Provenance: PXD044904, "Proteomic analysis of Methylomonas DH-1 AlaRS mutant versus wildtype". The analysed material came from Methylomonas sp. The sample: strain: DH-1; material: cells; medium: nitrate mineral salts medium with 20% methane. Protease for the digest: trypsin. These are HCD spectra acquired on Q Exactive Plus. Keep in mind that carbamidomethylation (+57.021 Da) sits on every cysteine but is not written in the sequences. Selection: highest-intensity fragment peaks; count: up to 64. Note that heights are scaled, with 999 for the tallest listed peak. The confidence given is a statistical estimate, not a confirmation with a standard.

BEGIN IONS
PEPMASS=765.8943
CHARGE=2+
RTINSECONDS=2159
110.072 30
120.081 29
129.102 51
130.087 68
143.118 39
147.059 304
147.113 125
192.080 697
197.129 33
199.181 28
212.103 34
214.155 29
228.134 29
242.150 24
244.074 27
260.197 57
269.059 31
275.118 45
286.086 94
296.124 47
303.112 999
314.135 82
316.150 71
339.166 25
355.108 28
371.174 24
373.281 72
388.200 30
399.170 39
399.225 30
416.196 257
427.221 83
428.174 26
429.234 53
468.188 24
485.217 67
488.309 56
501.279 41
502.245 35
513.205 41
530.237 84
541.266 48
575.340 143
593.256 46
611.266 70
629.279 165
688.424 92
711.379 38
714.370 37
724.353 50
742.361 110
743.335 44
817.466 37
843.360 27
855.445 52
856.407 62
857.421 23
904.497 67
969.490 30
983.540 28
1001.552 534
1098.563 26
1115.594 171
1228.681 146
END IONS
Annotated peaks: 147.11 y1 +K; 260.20 y2 +I; 373.28 y3 +L; 488.31 y4 +D; 575.34 y5 +S; 688.42 y6 +I; 817.47 y7 +E; 904.50 y8 +S; 1001.55 y9 +P; 501.28 y9^2; 1115.59 y10 +N; 1228.68 y11 +L; 303.11 b2 +[Carbamyl]-MQ; 416.20 b3 +L; 530.24 b4 +N; 843.36 b7 +PSE; 129.10 y1-H2O; 130.09 y1-NH3; 983.54 y9-H2O; 1098.56 y10-NH3; 286.09 b2-NH3; 399.17 b3-NH3; 147.06 a1; 275.12 a2; 388.20 a3; 502.25 a4; 212.10 int NP; 214.16 int QL-CO; 228.13 int LN; 242.15 int QL; 296.12 int PSE-H2O; 314.14 int PSE; 316.15 int ISD; 427.22 int PSEI; 428.17 int NPSE; 429.23 int ISDL; 629.28 int PSEISD
Potential peptides:
1) [Carbamyl]-MQLNPSEISDLIK (prob. 60%)